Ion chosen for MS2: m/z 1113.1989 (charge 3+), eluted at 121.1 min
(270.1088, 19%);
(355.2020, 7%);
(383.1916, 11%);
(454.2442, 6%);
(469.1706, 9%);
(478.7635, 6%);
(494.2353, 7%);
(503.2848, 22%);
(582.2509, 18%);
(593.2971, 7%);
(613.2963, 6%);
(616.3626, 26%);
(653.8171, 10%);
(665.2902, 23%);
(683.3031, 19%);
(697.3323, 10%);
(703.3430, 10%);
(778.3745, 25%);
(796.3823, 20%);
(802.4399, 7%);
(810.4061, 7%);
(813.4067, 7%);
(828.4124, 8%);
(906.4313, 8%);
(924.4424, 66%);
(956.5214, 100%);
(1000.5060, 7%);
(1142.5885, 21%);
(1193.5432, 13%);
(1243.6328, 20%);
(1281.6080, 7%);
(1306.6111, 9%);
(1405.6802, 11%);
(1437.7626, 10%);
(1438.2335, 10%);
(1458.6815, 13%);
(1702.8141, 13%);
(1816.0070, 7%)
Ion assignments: y5 at 503.2848 | y6 +L at 616.3626 | y7 +W at 802.4399 | y9 +PG at 956.5214 | y9^2+ at 478.7635 | y11 +GE at 1142.5885 | y12 +T at 1243.6328 | y16 at 1702.8141 | b4 at 469.1706 | b5 +I at 582.2509 | b6 +T at 683.3031 | b7 +I at 796.3823 | b8 +Q at 924.4424 | b11 +PGD at 1193.5432 | b12 +I at 1306.6111 | b12^2+ at 653.8171 | b13 +V at 1405.6802 | b13^2+ at 703.3430 | b6-18 at 665.2902 | b7-18 at 778.3745 | b8-18 at 906.4313 | int. PGD at 270.1088 | int. PGDI at 383.1916 | int. PGWL at 454.2442
Interpretation: SHDEITIQPGDIVMVDESQTGEPGWLGGELK [near certain]
Mods: none | Calculated monoisotopic mass: 3336.5820 Da | Error: -2.1 ppm | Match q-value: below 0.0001 | Protein: Intersectin-1 (Itsn1, Q9Z0R4) | Residues: 753-783 | Residues whose order the peaks leave open: S1-E4, P9-D11, M14-V15, D16-Q19, G21-E22, P23-G24, G27-K31

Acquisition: The biological material was derived from Mus musculus. Enzyme: trypsin. The spectra come from Orbitrap Exploris 480, and fragmentation was by HCD.